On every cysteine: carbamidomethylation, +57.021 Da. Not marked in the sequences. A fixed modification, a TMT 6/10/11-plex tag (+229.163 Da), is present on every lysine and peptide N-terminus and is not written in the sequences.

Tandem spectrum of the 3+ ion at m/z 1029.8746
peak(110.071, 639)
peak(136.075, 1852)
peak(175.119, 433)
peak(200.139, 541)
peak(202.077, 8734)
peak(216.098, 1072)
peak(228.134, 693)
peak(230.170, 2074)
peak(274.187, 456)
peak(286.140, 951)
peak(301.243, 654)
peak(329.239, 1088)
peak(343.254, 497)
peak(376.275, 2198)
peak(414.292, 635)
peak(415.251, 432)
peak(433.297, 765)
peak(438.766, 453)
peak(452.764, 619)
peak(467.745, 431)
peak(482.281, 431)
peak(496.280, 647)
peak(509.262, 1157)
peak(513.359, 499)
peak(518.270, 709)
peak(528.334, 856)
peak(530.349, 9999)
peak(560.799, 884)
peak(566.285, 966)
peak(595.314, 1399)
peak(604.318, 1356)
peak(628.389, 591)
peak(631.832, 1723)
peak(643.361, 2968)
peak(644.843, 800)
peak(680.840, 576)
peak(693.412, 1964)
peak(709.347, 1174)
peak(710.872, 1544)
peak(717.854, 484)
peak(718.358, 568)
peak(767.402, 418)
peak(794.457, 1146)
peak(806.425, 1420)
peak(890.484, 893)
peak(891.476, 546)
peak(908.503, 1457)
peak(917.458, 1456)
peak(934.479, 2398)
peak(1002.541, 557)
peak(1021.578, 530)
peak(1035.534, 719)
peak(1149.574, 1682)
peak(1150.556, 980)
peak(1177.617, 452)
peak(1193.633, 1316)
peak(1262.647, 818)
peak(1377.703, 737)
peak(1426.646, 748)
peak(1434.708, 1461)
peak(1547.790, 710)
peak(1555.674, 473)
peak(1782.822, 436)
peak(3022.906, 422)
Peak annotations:
| m/z | ion |
|---|---|
| 376.28 | y1 +K |
| 433.30 | y2 +G |
| 530.35 | y3 +P |
| 693.41 | y4 +Y |
| 794.46 | y5 +T |
| 908.50 | y6 +N |
| 1021.58 | y7 +I |
| 1193.63 | y9 +GD |
| 415.25 | b2 +NA |
| 528.33 | b3 +L |
| 643.36 | b4 +D |
| 806.43 | b5 +Y |
| 934.48 | b6 +Q |
| 1035.53 | b7 +T |
| 1149.57 | b8 +N |
| 1262.65 | b9 +I |
| 1434.71 | b11 +DG |
| 1547.79 | b12 +I |
| 890.48 | y6-H2O |
| 891.48 | y6-NH3 |
| 917.46 | b6-NH3 |
| 200.14 | internal-NI-CO |
| 216.10 | internal-TN |
| 228.13 | internal-NI |
| 286.14 | internal-IDG |
| 136.08 | imm(Y) |
| 230.17 | tag ion |
Rank 1: NALDYQTNIDGIYAIGDINTYPGK, probability 0.99
PTMs: only the fixed ones | Elemental formula: C133[13C]8H217N31[15N]2O44 | Mass error: +1.7 ppm | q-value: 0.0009 | Cleavage: one end was not made by the enzyme

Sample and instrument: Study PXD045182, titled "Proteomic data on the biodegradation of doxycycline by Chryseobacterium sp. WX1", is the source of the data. Taxonomy: Chryseobacterium sp. P567. Cells lysed in 8 M urea/1% SDS with sonication, BCA quantified, reduced, alkylated, digested; peptides TMT-labelled, pooled, fractionated by high-pH C18 UPLC; fractions analysed on Orbitrap Exploris 480. Experimental condition: strain: WX1; material: cells; time: 24 h; medium: doxycycline degradation medium. For digestion, trypsin was used. Which instrument and fragmentation? Orbitrap Exploris 480 and HCD.